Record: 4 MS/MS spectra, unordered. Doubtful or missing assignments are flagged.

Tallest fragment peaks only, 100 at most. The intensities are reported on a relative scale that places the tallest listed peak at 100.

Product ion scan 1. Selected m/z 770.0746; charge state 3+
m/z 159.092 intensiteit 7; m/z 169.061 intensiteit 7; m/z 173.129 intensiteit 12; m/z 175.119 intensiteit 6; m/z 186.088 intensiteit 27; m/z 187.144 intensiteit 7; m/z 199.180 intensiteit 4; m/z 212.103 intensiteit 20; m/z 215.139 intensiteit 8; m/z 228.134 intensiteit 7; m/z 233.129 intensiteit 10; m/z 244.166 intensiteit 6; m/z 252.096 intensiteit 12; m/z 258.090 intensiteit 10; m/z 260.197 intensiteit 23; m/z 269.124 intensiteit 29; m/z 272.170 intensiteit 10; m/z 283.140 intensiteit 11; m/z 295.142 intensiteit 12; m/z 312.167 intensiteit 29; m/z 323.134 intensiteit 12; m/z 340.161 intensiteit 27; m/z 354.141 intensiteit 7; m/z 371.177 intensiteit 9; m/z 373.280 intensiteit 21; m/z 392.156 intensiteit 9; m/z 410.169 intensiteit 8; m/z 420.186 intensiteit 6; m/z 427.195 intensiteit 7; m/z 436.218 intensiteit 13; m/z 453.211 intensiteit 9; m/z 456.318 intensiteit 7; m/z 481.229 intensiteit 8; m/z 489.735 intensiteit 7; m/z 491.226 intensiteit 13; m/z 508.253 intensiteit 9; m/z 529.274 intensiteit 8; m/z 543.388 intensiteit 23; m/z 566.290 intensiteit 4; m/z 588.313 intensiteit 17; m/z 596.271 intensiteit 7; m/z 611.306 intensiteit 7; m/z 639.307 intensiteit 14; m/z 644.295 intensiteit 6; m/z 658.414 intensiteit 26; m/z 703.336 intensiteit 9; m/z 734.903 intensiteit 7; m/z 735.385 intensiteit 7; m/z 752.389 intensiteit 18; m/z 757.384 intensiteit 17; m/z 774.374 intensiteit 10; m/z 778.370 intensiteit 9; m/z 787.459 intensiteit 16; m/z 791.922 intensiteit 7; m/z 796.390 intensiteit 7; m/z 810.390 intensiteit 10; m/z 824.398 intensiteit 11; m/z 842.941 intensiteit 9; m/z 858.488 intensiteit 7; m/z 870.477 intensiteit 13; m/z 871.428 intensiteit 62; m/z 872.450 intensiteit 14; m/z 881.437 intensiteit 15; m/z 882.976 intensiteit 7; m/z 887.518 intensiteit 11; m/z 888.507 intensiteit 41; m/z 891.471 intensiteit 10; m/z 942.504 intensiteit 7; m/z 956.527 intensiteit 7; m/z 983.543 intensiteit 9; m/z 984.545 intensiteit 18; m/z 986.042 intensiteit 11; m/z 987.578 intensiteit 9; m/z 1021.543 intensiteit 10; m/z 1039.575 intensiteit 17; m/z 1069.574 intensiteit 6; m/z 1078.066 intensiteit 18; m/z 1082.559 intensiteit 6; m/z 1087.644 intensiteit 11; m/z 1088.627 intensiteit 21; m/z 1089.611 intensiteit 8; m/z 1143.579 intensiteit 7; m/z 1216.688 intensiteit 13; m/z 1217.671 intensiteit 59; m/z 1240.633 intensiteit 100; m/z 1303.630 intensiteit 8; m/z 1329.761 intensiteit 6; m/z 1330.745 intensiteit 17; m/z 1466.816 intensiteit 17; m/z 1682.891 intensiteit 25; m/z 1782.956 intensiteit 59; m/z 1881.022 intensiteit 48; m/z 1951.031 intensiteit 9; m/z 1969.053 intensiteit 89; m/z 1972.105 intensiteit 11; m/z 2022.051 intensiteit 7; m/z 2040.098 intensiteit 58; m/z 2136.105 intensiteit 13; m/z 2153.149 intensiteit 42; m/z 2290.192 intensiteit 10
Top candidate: GPNASVVTDHIETVTEN[+0.9840]GILLK, 0.99
Matched intensity: 46%
Backbone bonds with an ion: 15 of 21
Source protein: Monooxygenase (SMACR_00546, A0A8S9A5L4)
Taxon: Sordaria macrospora
Precursor neutral mass: 2307.202 Da
Assigned peaks: 1969.053 = y18, 1782.956 = y16, 1217.671 = y11, 2040.098 = y19, 888.507 = y8, 312.167 = a4, 269.124 = b3, 340.161 = b4, 186.088 = int. NA, 658.414 = y6, 543.388 = y5, 260.197 = y2, 1088.627 = y10, 373.280 = y3, 212.103 = int. PN, 1330.745 = y12, 787.459 = y7, 2136.105 = y20-H2O, 323.134 = b4-NH3, 252.096 = b3-NH3, 283.140 = int. PNA, 987.578 = y9, 453.211 = int. VTDH, 508.253 = b6-H2O, 1951.031 = y18-H2O, 410.169 = b5-NH3, 481.229 = b10-NH3 2+, 1303.630 = b13-H2O, 354.141 = int. TDH, 187.144 = y3 2+, 427.195 = b5, 791.922 = y14 2+, 489.735 = b10 2+, 2022.051 = y19-H2O, 882.976 = y16-H2O 2+

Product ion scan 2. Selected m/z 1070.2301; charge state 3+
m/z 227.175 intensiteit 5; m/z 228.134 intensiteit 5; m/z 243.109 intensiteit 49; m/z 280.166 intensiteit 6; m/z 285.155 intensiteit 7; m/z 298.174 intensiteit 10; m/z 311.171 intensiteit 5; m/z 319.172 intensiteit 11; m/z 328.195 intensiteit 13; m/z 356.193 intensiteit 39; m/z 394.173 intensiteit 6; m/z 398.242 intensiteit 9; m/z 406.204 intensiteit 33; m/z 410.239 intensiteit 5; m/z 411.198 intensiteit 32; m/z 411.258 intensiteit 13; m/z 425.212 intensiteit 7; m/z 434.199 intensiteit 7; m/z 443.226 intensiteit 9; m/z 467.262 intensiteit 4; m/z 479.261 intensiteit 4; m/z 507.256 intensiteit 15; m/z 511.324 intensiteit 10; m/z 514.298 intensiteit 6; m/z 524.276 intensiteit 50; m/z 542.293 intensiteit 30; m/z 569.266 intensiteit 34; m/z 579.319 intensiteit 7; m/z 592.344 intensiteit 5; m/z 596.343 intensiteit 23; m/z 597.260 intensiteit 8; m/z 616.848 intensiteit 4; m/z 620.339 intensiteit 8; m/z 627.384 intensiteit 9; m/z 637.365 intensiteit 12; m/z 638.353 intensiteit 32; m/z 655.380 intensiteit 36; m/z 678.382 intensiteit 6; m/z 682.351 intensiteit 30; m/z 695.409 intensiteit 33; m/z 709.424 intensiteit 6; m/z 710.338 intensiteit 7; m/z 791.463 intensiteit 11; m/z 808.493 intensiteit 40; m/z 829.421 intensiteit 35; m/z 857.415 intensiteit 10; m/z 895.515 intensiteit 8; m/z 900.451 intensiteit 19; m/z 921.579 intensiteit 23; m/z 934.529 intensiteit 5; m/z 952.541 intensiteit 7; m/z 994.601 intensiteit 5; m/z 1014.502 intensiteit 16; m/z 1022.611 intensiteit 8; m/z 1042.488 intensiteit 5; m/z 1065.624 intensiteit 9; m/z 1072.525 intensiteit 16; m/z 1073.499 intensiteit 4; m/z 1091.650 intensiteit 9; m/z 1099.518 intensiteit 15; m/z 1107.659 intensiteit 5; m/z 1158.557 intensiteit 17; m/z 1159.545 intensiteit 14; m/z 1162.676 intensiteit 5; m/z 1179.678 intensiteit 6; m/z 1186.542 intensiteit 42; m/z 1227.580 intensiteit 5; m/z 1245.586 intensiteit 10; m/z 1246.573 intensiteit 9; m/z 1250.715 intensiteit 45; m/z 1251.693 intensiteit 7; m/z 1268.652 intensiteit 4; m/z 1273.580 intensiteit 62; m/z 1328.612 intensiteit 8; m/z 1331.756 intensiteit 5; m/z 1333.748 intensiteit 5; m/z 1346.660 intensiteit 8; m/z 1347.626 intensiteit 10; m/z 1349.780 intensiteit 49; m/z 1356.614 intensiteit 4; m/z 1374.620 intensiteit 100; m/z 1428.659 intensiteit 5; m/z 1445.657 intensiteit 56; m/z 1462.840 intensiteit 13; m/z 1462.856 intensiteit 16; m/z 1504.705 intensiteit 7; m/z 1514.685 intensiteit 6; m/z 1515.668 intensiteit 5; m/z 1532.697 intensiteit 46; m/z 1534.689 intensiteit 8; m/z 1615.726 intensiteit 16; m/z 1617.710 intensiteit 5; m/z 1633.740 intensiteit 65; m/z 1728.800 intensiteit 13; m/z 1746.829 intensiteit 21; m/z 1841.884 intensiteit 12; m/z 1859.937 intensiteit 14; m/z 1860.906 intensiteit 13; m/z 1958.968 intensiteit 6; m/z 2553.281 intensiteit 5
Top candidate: NAGISVLPSIINAVILTSATSS[+27.9949]GNAFLYSGSR, 0.20 or NAGISVLPSIINAVILTSATS[+27.9949]SGNAFLYSGSR, 0.15 or none of these, 0.65
Positional isomers that this scan does not fully resolve.
Precursor neutral mass: 3207.668 Da
Assigned peaks for the leading candidate: 1374.620 = y13, 1633.740 = y16, 1273.580 = y12, 1445.657 = y14, 524.276 = b6-H2O, 243.109 = b3, 1349.780 = b14, 1532.697 = y15, 1250.715 = b13, 1186.542 = y11, 356.193 = b4, 655.380 = b7, 829.421 = y7, 569.266 = y5, 406.204 = y4, 638.353 = b7-NH3, 682.351 = y6, 542.293 = b6, 596.343 = int. PSIINA, 1746.829 = y17, 900.451 = y8, 1462.856 = b15, 1014.502 = y9, 1615.726 = y16-H2O, 1072.525 = y21 2+, 1859.937 = y18, 1728.800 = y17-H2O, 411.258 = int. LPSI, 328.195 = a4, 1841.884 = y18-H2O, 637.365 = b7-H2O, 319.172 = y3, 298.174 = int. LPS, 443.226 = b5, 627.384 = a7, 1065.624 = b11, 398.242 = int. INAV, 952.541 = b10, 285.155 = int. NAV, 425.212 = b5-H2O, 1179.678 = b12, 280.166 = int. LPS-H2O, 514.298 = a6, 1514.685 = y15-H2O, 1958.968 = y19, 1331.756 = b14-H2O, 1515.668 = y15-NH3, 228.134 = int. IN, 227.175 = int. II, 934.529 = b10-H2O, 1428.659 = y14-NH3, 1356.614 = y13-H2O, 1268.652 = y25-H2O 2+

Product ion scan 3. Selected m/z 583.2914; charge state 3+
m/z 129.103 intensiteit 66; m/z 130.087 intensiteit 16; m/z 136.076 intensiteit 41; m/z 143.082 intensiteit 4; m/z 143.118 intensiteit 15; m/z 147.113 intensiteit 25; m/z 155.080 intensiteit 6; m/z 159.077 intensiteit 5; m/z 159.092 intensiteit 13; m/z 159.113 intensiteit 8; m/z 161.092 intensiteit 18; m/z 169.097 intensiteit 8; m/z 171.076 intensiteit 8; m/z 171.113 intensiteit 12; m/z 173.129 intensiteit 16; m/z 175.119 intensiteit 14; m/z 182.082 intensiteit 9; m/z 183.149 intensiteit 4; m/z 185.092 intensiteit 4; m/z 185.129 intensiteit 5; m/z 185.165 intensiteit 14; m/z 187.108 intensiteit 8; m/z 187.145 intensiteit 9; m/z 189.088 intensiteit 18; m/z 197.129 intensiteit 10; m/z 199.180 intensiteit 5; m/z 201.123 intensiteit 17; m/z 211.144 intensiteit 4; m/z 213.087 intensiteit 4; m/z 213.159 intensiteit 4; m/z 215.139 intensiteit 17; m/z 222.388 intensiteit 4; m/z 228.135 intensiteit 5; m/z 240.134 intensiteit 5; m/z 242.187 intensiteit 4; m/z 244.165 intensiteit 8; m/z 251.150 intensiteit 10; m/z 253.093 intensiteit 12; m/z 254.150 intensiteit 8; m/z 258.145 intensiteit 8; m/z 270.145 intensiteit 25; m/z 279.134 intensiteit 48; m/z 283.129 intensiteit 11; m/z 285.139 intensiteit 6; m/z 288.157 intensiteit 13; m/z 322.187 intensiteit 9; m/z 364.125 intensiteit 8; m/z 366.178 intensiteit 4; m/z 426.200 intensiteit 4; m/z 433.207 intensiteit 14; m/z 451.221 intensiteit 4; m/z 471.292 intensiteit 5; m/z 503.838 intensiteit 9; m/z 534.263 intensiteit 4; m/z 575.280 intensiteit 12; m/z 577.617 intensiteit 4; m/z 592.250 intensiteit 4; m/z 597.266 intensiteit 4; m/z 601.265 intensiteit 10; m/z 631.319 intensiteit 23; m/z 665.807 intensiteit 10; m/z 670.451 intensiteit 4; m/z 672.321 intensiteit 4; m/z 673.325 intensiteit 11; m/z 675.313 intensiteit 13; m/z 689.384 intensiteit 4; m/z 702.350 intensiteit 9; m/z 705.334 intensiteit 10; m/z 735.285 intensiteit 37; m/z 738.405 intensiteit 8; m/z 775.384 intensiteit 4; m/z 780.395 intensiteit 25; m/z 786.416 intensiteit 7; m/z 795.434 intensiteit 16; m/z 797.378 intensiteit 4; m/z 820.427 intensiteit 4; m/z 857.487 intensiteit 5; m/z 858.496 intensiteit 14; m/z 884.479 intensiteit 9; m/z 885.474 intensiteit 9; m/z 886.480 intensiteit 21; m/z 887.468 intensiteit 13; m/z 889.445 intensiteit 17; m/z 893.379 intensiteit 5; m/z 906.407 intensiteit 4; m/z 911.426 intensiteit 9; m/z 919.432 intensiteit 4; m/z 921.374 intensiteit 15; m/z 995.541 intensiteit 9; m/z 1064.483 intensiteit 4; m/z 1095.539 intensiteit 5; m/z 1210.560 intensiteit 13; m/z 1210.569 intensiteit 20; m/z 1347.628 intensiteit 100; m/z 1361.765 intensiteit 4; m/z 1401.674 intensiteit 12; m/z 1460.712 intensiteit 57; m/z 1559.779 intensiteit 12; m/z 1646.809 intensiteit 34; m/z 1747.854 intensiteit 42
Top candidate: TSVLHDALNSINNAEK plus a sodium ion in place of a proton (+21.982 Da), site not determined, 0.90
Source protein: 40S ribosomal protein S22 (SMACR_02193, A0A8S8ZTY7)
Taxon: Sordaria macrospora
Precursor neutral mass: 1746.852 Da
Assigned peaks: 1347.628 = y12, 129.103 = y1-H2O, 1460.712 = y13, 1747.854 = p, 1646.809 = y15, 270.145 = b3-H2O, 147.113 = y1, 780.395 = y14 2+, 1210.569 = y11, 189.088 = b2, 161.092 = a2, 130.087 = y1-NH3, 288.157 = b3, 1559.779 = y14, 665.807 = y12-NH3 2+, 911.426 = y8, 171.076 = b2-H2O, 1095.539 = y10, 185.092 = y3 2+, 797.378 = y7, 597.266 = y5, 577.617 = p-NH3 3+, 366.178 = int. LHD

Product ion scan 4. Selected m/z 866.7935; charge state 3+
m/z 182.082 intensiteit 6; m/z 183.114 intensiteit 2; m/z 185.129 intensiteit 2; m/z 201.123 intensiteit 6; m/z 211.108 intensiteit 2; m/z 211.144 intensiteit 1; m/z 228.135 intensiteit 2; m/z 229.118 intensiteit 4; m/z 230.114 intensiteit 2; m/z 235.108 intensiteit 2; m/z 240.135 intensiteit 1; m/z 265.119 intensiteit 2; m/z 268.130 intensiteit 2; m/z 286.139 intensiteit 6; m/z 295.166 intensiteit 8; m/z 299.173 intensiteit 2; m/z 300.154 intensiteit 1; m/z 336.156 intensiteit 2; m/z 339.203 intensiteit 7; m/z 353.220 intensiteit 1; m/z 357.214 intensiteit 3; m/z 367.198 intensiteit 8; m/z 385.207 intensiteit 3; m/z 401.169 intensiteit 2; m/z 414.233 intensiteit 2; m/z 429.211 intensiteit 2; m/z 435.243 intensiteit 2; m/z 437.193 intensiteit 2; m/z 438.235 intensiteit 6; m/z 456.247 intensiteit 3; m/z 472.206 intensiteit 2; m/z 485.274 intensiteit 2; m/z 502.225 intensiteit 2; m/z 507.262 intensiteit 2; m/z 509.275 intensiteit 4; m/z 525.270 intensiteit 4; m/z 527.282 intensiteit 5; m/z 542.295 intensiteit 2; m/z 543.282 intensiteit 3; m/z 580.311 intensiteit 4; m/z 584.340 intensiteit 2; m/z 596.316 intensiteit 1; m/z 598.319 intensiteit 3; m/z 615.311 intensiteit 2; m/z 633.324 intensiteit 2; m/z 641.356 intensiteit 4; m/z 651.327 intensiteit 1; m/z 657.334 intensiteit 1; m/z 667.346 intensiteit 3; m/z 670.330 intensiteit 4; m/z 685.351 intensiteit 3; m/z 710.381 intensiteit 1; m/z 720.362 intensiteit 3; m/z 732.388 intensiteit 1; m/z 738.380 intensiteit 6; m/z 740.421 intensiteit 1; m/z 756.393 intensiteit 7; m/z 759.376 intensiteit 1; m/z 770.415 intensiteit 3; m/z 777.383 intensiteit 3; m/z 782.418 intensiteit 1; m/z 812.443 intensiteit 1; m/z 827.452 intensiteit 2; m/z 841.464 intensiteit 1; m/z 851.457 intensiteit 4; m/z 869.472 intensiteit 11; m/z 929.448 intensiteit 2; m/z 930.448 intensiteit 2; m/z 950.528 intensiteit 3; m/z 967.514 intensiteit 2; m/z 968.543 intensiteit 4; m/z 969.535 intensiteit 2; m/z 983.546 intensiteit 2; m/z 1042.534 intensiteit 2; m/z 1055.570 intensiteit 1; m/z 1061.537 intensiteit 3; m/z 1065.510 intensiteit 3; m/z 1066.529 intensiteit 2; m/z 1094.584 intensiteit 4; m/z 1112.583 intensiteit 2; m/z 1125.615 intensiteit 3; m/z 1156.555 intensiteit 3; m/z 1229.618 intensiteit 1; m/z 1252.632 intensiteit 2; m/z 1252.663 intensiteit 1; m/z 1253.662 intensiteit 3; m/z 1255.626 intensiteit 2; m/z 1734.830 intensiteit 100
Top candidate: EVGVAAASALVSGLGNLGSITTTYALY, 0.99
Matched intensity: 37%
Backbone bonds with an ion: 14 of 26
Source protein: Major facilitator superfamily (MFS) profile domain-containing protein (SMACR_08346, A0A8S8ZNA1)
Taxon: Sordaria macrospora
Precursor neutral mass: 2597.359 Da
Assigned peaks: 869.472 = b10, 367.198 = b4-H2O, 295.166 = y2, 756.393 = b9, 738.380 = b9-H2O, 438.235 = b5-H2O, 201.123 = a2, 286.139 = b3, 182.082 = y1, 527.282 = b6, 968.543 = b11, 580.311 = b7-H2O, 851.457 = b10-H2O, 509.275 = b6-H2O, 229.118 = b2, 1094.584 = b13-H2O, 950.528 = b11-H2O, 385.207 = b4, 598.319 = b7, 456.247 = b5, 667.346 = b8-H2O, 685.351 = b8, 357.214 = a4, 211.108 = b2-H2O, 228.135 = int. GVA, 336.156 = int. TYA, 230.114 = int. AAS, 299.173 = int. GVAA, 268.130 = b3-H2O, 1112.583 = b13, 1055.570 = b12

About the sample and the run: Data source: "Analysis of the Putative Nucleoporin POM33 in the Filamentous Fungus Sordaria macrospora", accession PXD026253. The sample was prepared from Sordaria macrospora. The study asks which proteins interact with the putative nucleoporin POM33 in Sordaria macrospora, and whether it anchors the STRIPAK complex. TagRFP-T pulldowns from a POM33-TagRFP-T complemented deletion strain were compared with a free TagRFP-T control strain, with three biological replicates in two independent experiments, followed by label-free quantification. Proteins were proteolysed with trypsin. Mass spectrometer used: Q Exactive HF. Fragment m/z values are singly charged equivalents where a charge could be assigned, and as recorded otherwise.